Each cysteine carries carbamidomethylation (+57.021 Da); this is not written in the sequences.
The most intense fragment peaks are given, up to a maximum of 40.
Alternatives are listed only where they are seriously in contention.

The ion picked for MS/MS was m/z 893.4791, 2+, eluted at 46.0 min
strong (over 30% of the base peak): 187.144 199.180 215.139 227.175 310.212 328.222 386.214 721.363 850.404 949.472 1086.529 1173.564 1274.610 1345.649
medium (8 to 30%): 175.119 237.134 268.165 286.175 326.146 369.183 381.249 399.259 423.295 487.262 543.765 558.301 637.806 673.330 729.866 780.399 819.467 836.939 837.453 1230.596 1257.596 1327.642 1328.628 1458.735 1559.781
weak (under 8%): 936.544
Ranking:
1) ILTIATSHVEYATPNR 99%
PTMs: none; Elemental formula: C79H128N22O25; Monoisotopic mass: 1784.9421 Da; Error: +0.9 ppm; Intensity explained: 98%; Cleavages seen: 14 of 15; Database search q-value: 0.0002; Residues whose order the peaks leave open: P14-N15
Interpreted peaks:
* 175.119 = y1
* 187.144 = int(LT-CO)
* 199.180 = a2
* 215.139 = int(LT)
* 227.175 = b2
* 237.134 = int(HV)
* 268.165 = int(TIA-H2O)
* 286.175 = int(TIA)
* 310.212 = b3-H2O
* 326.146 = int(TSH)
* 328.222 = b3
* 369.183 = y3-NH3
* 386.214 = y3
* 399.259 = int(LTIA)
* 423.295 = b4-H2O
* 487.262 = y4
* 543.765 = y9(2+)
* 558.301 = y5
* 637.806 = y11(2+)
* 673.330 = y12(2+)
* 721.363 = y6
* 729.866 = y13(2+)
* 780.399 = y14(2+)
* 819.467 = b8-H2O
* 836.939 = y15(2+)
* 850.404 = y7
* 936.544 = b9
* 949.472 = y8
* 1086.529 = y9
* 1173.564 = y10
* 1257.596 = y11-NH3
* 1274.610 = y11
* 1327.642 = y12-H2O
* 1328.628 = y12-NH3
* 1345.649 = y12
* 1458.735 = y13
* 1559.781 = y14

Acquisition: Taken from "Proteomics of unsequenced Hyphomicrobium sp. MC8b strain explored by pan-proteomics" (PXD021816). Sample source (organism): Hyphomicrobium sp. MC8b. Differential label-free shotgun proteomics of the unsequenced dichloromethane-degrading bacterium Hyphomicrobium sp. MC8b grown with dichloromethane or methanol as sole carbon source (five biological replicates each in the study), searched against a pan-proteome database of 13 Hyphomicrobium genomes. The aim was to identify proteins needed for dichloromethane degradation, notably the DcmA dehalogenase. The sample: strain: MC8b; material: cells; medium: mineral minimal medium; time: exponential phase; genome: PRJEB40967. Proteolysis: trypsin. The peptides were measured on Q Exactive HF.